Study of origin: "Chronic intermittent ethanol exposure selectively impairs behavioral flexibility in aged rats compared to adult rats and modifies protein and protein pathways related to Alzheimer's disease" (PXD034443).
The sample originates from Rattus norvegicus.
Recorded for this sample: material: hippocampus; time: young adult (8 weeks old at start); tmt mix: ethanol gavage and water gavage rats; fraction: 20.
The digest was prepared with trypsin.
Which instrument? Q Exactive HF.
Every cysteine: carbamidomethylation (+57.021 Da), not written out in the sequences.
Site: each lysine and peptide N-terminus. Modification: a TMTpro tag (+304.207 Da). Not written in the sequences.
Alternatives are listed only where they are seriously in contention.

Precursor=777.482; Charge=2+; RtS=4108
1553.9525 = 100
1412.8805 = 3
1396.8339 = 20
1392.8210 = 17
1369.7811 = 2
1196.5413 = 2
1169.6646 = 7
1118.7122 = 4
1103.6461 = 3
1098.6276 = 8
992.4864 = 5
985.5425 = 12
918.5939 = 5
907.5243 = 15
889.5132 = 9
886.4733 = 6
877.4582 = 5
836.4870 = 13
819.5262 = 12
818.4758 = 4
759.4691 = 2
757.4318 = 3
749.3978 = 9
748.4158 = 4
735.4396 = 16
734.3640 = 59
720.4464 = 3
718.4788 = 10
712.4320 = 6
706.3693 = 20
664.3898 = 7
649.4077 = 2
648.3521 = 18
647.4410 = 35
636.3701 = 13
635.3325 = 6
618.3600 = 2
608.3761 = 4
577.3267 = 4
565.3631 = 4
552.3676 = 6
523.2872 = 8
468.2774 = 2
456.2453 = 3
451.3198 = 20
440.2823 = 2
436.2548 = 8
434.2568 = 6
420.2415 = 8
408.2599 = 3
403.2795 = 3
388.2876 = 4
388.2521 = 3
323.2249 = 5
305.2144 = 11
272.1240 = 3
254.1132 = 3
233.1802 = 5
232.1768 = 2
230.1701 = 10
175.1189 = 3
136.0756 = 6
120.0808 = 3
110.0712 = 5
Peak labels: y1 = 451.3198 | y3 = 647.4410 | y4 = 718.4788 | y5 = 819.5262 | y6 = 918.5939 | y8 = 1118.7122 | b1 = 436.2548 | b2 = 523.2872 | b3 = 636.3701 | b4 = 735.4396 | b5 = 836.4870 | b6 = 907.5243 | b8 = 1103.6461 | b3-H2O = 618.3600 | b5-H2O = 818.4758 | b6-H2O = 889.5132 | a1 = 408.2599 | a3 = 608.3761 | prec = 1553.9525 | cleaved tag = 305.2144
Best match: MSLVTAPVK
Estimated confidence: confident
Bonds covered: 7 of 8
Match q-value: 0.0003
Source protein: Reticulon-1 (Rtn1, Q64548)
Position in protein: 272-280
Species: Rattus norvegicus
Precursor neutral mass: 1552.949 Da
Stretches of unproven order: P7-V8